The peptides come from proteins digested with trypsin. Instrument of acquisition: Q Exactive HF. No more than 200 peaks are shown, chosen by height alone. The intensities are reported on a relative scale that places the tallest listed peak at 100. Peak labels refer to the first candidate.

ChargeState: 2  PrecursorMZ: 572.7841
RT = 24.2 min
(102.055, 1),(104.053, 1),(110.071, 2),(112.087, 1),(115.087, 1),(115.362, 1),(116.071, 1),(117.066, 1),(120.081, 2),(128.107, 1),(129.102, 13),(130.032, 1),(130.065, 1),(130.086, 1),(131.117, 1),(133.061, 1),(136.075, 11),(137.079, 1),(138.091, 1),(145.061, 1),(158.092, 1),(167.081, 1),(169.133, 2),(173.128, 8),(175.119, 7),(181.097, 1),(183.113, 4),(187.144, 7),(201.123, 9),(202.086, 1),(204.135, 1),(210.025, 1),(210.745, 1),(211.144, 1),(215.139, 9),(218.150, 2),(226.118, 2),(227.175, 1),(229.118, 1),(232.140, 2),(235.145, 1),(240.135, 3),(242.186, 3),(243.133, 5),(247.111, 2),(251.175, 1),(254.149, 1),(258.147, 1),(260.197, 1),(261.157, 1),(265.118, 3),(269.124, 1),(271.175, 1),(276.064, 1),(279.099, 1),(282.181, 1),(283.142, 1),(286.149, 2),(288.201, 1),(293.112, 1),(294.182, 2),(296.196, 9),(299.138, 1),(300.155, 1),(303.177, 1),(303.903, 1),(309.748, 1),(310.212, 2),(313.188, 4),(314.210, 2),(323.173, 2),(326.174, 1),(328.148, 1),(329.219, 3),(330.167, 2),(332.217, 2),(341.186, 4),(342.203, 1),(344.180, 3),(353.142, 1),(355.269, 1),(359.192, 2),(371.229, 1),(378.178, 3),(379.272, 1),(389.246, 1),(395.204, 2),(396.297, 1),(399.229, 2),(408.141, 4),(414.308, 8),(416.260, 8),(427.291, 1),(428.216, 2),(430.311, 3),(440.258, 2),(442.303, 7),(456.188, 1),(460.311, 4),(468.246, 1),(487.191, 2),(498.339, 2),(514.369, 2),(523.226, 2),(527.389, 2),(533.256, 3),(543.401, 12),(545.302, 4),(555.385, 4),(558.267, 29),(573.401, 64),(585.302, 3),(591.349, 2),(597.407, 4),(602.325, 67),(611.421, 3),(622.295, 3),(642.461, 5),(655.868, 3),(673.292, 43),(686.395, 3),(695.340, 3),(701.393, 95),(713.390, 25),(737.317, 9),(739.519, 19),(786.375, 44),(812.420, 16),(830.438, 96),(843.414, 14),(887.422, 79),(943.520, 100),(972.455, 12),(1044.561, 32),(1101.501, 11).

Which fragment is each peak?
y1 +R = 175.119; y2 +G = 232.140; y3 +Y = 395.204; y4 +Y = 558.267; y5 +D = 673.292; y6 +L = 786.375; y7 +T = 887.422; b2 +GS = 145.061; b3 +I = 258.147; b4 +T = 359.192; y1-NH3 = 158.092; y3-NH3 = 378.178; y5-H2O^2 = 328.148; b3-H2O = 240.135; a2 = 117.066; internal TLD = 330.167; imm R-NH3 = 112.087; imm Y = 136.075; imm Y iso1 = 137.079

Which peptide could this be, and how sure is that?
GSITLDYYGR, probability 99%

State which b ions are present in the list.
b2, b3 and b4.

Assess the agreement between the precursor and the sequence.
The mass error is -2.1 ppm, as the calculated m/z is 572.7853.